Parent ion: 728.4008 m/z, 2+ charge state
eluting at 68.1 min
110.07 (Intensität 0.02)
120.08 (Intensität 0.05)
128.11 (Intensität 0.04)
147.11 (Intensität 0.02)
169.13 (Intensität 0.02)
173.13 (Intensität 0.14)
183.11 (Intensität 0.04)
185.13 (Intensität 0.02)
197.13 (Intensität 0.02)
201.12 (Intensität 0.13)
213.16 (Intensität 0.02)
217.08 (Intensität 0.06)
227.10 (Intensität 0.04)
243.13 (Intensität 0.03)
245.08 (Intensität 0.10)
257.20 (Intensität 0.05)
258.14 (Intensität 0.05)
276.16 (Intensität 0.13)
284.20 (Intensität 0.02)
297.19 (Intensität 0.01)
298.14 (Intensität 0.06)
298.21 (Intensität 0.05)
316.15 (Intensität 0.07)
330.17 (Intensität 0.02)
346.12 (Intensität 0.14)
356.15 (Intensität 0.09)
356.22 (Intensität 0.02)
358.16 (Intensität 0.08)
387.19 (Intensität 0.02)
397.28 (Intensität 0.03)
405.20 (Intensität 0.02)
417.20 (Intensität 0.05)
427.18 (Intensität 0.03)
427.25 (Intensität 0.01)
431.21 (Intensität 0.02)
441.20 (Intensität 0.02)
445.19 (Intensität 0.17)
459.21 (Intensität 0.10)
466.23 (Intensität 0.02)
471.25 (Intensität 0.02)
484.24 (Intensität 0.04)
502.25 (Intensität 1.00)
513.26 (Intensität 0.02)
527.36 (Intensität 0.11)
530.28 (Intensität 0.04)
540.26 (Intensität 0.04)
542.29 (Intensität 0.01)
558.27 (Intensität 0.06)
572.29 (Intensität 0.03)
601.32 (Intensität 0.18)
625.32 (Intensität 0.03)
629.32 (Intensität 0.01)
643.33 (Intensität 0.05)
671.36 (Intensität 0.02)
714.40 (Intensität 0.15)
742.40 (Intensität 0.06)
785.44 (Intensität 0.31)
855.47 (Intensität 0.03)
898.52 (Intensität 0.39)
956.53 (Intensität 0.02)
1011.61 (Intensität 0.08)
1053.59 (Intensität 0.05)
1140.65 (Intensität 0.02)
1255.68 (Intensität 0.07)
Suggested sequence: VTDEILALVPEEK, probability 0.99
PTMs: none
Elemental formula: C65H110N14O23
Calculated mass: 1454.7868 Da
Matched intensity: 87%
Bond coverage: 11 of 12
From protein: Poly(A) polymerase (SMACR_01938, A0A8S8ZM70)
Residues: 201-213
Organism: Sordaria macrospora
Fragment assignments: 502.25 = y4, 898.52 = y8, 785.44 = y7, 601.32 = y5, 445.19 = b4, 714.40 = y6, 173.13 = a2, 346.12 = int TDE, 276.16 = y2, 201.12 = b2, 245.08 = int DE, 459.21 = int TDEI, 356.15 = int PEE, 358.16 = int DEI, 1011.61 = y9, 316.15 = b3, 1255.68 = y11, 217.08 = int TD, 298.14 = b3-H2O, 558.27 = b5, 742.40 = b7, 258.14 = y2-H2O, 298.21 = int ILA, 417.20 = a4, 227.10 = int PE, 540.26 = b5-H2O, 183.11 = b2-H2O, 484.24 = y4-H2O, 855.47 = b8, 397.28 = int LALV, 243.13 = int EI, 427.18 = b4-H2O, 471.25 = int DEIL, 185.13 = int LA, 147.11 = y1, 387.19 = y3-H2O, 169.13 = int VP-CO, 1140.65 = y10, 197.13 = int VP, 213.16 = int LV, 356.22 = int EIL, 405.20 = y3, 671.36 = b6, 284.20 = int ALV

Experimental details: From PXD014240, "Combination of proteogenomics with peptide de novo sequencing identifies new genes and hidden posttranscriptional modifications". Organism of origin: Sordaria macrospora. Sample conditions: strain: R19027 (wild type); genotype: wild type; genome: PRJNA391581; material: mycelium; time: 7 days; medium: BMM liquid medium; method: trypsin digestion, pH 8. Proteins were digested with trypsin.